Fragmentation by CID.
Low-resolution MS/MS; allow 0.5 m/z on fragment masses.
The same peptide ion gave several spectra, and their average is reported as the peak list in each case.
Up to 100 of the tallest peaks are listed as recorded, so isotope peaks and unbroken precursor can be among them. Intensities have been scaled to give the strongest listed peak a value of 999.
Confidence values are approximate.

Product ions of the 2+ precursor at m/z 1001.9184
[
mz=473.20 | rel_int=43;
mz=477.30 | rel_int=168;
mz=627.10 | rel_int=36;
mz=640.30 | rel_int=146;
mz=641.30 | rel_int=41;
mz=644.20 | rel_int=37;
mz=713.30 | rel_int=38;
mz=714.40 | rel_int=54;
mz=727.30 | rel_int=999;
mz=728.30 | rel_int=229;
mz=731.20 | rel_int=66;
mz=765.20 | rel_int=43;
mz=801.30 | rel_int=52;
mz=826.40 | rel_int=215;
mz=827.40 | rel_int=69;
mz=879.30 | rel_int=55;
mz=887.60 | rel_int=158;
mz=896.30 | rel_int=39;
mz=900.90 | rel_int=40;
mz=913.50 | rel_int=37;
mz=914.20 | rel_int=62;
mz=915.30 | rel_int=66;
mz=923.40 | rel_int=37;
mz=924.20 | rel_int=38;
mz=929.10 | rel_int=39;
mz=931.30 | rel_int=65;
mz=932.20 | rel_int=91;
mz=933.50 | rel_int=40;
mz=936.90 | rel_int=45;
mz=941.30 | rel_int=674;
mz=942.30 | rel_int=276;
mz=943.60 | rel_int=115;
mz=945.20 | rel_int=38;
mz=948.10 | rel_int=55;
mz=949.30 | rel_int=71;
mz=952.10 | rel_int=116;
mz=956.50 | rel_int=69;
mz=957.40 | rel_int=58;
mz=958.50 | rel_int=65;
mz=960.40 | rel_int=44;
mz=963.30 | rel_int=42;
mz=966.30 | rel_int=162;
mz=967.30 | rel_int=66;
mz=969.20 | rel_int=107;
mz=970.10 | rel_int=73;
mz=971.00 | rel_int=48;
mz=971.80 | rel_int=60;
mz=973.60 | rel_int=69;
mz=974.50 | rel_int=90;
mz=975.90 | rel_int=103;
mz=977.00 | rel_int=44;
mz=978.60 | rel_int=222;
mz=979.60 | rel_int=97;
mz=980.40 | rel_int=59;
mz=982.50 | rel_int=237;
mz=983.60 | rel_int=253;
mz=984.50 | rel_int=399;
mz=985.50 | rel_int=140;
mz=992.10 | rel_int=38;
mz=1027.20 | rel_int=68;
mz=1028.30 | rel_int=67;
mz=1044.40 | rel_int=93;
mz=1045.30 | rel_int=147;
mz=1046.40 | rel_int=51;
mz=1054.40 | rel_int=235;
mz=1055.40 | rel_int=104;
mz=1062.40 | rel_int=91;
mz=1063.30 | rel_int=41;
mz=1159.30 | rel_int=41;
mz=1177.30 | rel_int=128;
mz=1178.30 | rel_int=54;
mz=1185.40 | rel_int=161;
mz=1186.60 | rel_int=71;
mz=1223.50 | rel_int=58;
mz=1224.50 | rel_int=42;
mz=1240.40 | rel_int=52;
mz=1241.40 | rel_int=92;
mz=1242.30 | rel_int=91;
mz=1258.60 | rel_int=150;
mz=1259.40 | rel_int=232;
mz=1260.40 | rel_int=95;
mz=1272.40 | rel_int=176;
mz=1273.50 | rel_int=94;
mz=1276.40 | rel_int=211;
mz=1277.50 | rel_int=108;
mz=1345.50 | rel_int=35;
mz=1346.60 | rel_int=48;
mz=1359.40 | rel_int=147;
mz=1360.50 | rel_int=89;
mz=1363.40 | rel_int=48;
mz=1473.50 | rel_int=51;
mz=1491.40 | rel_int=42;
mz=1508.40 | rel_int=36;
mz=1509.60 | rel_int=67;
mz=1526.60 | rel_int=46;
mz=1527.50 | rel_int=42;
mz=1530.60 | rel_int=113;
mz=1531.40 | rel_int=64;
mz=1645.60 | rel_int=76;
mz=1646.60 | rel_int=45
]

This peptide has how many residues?
Number of residues: 18.

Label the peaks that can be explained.
y4+ 477.30
y5+ +Y 640.30
y6+ +S 727.30
y7+ +V 826.40
y8+ +D 941.30
y9+ +I 1054.40
y10+ +M 1185.40
y11+ +S 1272.40
y12+ +S 1359.40
y13+ +N 1473.50
y14+ +G 1530.60
y15+ +D 1645.60
y16++ +Q 887.60
b4+ 473.20
b6+ +GN 644.20
b7+ +S 731.20
b9+ +SM 949.30
b10+ +I 1062.40
b11+ +D 1177.30
b12+ +V 1276.40
b13+ +S 1363.40
b14+ +Y 1526.60
y8-H2O+ 923.40
y8-NH3+ 924.20
b6-NH3+ 627.10
b8-NH3+ 801.30
b9-H2O+ 931.30
b9-NH3+ 932.20
b10-H2O+ 1044.40
b10-NH3+ 1045.30
b11-H2O+ 1159.30
b12-NH3+ 1259.40
b13-H2O+ 1345.50
b14-H2O+ 1508.40
b14-NH3+ 1509.60
y5+ 13C 641.30
y6+ 13C 728.30
y7+ 13C 827.40
y8+ 13C 942.30
b10-NH3+ 13C 1046.40
y9+ 13C 1055.40
b10+ 13C 1063.30
b11+ 13C 1178.30
y10+ 13C 1186.60
b12-NH3+ 13C 1260.40
y11+ 13C 1273.50
b12+ 13C 1277.50
y12+ 13C 1360.50
b14+ 13C 1527.50
y14+ 13C 1531.40
y15+ 13C 1646.60

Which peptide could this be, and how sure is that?
* NDQDGNSSMIDVSYSQDK (confidence 99%)

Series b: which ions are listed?
b4, b6, b7, b9, b10, b11, b12, b13 and b14.